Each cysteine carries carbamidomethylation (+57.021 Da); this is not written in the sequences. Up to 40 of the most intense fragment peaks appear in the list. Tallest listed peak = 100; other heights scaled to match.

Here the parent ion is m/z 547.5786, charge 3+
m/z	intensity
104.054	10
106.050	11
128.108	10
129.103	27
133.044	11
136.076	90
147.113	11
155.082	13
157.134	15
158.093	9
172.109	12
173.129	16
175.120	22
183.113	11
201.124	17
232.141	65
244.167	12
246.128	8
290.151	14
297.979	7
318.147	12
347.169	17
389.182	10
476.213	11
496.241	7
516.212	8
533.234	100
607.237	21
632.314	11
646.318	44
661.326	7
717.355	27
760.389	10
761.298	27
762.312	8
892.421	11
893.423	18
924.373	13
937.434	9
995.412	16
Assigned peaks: 175.120: y1, 232.141: y2, 347.169: y3, 476.213: y4, 533.234: y5, 646.318: y6, 717.355: y7, 937.434: y9, 607.237: b5, 924.373: b8, 995.412: b9, 158.093: y1-17, 516.212: y5-17, 155.082: internal PG, 318.147: internal PGY, 389.182: internal APGY, 133.044: C(cam) immonium, 136.076: Y immonium
Interpretation: KCSCAPGYALGEDGR, very strong, 99%
Modifications: only the fixed ones
Calculated mass: 1639.7083 Da
Cleavages seen: 9 of 14
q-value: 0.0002
Protein: Coagulation factor VIIi (f7i, A0ABM3D8P3)
Protein positions: 147-161
Protein's organism: Salmo salar

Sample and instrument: Organism: Salmo salar. Naive Atlantic salmon were challenged with the amoeba Paramoeba perurans, the cause of amoebic gill disease, and gill and serum were sampled from unchallenged controls and at 2, 3, 4, 7, 9, 11 and 14 days post-inoculation (four fish per timepoint). Label-free proteomics compared each timepoint with naive controls to characterise the early host immune response. This deposit holds serum runs only. Proteolytic enzyme: trypsin. Acquisition: HCD on Q Exactive.